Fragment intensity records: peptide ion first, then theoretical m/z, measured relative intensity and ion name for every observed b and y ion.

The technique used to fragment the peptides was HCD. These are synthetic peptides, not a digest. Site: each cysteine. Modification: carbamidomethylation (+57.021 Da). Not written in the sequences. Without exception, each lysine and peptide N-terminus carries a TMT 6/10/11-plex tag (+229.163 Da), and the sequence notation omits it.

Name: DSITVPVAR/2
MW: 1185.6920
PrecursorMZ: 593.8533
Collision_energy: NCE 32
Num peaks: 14
175.119 539 y1
246.156 40 y2
345.197 280 b1
432.229 130 b2
442.277 200 y4
541.346 70 y5
545.313 190 b3
642.393 200 y6
646.361 509 b4
745.429 999 b5
755.477 120 y7
842.509 759 y8
941.551 220 b7
1012.588 190 b8

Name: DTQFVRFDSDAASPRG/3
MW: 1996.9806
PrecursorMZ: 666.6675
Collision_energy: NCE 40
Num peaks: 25
232.140 30 y2
329.193 230 y3
345.197 290 b1
416.225 90 y4
446.245 130 b2
487.262 120 y5
488.774 160 b6 2+
558.299 969 y6
574.303 629 b3
619.822 500 b8 2+
639.315 30 y12 2+
663.338 90 b9 2+
673.326 120 y7
712.849 50 y13 2+
720.852 829 b10 2+
721.372 999 b4
756.370 250 b11 2+
760.358 470 y8
776.879 40 y14 2+
791.889 200 b12 2+
820.440 160 b5
827.403 340 y15 2+
835.405 110 b13 2+
875.385 190 y9
1022.454 200 y10

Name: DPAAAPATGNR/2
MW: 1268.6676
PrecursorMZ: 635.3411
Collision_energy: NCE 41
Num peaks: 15
175.119 210 y1
289.162 20 y2
345.197 679 b1
442.250 40 b2
447.231 20 y4
513.287 100 b3
584.324 250 b4
615.321 130 y6
655.361 320 b5
686.358 80 y7
752.414 20 b6
757.395 80 y8
823.451 30 b7
828.432 50 y9
925.485 999 y10

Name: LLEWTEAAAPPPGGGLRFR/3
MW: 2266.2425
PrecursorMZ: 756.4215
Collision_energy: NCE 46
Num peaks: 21
175.119 140 y1
322.187 70 y2
343.254 549 b1
381.722 30 y7 2+
430.248 480 y8 2+
456.338 460 b2
478.288 40 y3
478.775 320 y9 2+
527.301 60 y10 2+
585.381 999 b3
705.415 10 y6
762.437 60 y7
771.460 370 b4
859.490 170 y8
872.508 240 b5
956.542 90 y9
973.539 60 b17 2+
1001.551 260 b6
1053.595 60 y10
1072.588 140 b7
1143.625 40 b8